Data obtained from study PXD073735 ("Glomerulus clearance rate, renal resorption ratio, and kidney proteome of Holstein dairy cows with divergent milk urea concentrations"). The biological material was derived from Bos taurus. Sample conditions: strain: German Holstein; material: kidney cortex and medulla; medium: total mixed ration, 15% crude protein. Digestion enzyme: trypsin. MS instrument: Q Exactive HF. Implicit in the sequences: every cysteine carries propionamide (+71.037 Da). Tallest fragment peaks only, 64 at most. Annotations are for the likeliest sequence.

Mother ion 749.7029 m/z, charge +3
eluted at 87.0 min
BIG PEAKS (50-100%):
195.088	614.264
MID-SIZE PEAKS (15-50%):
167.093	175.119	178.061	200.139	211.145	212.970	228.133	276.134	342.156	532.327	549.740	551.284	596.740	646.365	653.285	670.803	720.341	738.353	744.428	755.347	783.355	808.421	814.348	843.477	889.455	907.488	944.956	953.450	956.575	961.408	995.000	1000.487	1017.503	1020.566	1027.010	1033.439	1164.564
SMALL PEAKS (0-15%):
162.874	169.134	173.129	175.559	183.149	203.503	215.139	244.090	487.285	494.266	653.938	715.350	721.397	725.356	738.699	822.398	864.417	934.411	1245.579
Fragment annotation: 167.09 = a2 | 195.09 = b2 | 228.13 = internal-AVG | 276.13 = internal-FQ | 342.16 = b3 | 487.29 = y5-CH4SO | 494.27 = y4 | 549.74 = b9 2+ | 551.28 = y5 | 614.26 = b10 2+ | 670.80 = b11 2+ | 720.34 = b12 2+ | 721.40 = y7 | 744.43 = y8-CH4SO | 755.35 = b13-NH3 2+ | 808.42 = y8 | 814.35 = b7 | 889.46 = y16 2+ | 907.49 = y9 | 944.96 = y17-NH3 2+ | 956.58 = y10-CH4SO | 961.41 = b8 | 1020.57 = y10 | 1027.01 = y18 2+
Proposed peptide: GHFQNTEFHELVSAVGSM(+15.99)LK
Certainty: 99%
Not ruled out: none
PTMs: oxidation on M18
Formula: C99H151N27O31S
Precursor error: +3.5 ppm
Bonds covered: 12 of 19
Organism: Bos taurus
Observed mass: 2246.087 Da
Order taken from the database: G1-H2, N5-E7, A14-V15, S17-K20